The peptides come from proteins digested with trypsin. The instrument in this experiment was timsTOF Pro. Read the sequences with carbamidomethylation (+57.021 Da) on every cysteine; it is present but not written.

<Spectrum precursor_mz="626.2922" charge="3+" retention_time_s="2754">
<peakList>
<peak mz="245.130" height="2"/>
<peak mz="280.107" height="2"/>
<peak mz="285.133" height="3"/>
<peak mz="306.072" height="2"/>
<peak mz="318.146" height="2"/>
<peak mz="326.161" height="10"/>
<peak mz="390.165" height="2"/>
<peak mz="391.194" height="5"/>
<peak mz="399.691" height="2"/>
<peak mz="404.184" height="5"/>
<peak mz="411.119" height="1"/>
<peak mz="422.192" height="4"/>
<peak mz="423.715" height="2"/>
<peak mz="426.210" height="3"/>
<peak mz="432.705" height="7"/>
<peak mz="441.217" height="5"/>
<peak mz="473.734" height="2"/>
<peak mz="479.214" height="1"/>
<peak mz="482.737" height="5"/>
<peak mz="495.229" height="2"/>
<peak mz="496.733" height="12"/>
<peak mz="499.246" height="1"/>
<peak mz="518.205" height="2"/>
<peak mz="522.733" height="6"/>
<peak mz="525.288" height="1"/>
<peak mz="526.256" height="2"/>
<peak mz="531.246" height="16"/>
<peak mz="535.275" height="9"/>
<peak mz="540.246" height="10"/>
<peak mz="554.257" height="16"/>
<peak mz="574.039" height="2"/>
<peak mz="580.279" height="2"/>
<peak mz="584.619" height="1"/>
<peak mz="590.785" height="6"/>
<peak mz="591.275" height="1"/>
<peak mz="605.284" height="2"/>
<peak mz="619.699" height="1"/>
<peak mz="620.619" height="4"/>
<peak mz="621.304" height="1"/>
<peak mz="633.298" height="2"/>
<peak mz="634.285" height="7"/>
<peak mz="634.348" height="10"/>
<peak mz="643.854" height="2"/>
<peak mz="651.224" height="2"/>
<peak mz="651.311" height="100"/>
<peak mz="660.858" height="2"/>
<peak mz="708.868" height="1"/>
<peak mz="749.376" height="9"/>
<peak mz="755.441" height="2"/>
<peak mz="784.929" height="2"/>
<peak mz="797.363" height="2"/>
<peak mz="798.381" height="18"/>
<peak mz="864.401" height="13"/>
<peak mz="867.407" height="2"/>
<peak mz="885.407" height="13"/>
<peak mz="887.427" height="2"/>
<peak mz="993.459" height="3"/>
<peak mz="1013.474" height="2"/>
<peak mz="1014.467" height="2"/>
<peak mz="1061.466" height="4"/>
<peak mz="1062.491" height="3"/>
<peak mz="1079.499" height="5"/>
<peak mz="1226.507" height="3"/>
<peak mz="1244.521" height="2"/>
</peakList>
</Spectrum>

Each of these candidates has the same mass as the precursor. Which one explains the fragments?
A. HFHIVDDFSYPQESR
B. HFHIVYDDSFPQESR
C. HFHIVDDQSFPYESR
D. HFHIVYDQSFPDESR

Candidate C. Matched b and y fragment ions: 9 for A, 5 for B, 18 for C and 5 for D.

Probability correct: 0.99
Peaks accounted for: int FP at 245.13; b2 at 285.13; y5++ at 326.16; int PYE at 390.17; y3 at 391.19; y6++ at 399.69; b3-H2O at 404.18; b3 at 422.19; b7++ at 432.71; b8++ at 496.73; b9-H2O++ at 531.25; b4 at 535.28; b9++ at 540.25; y4 at 554.26; prec-NH3+++ at 620.62; y5-H2O at 633.30; y5-NH3 at 634.29; b5 at 634.35; y5 at 651.31; b6 at 749.38; y6 at 798.38; b7 at 864.40; y7-H2O at 867.41; y7 at 885.41; y8 at 1013.47; b9-H2O at 1061.47; b9 at 1079.50; y10-NH3 at 1226.51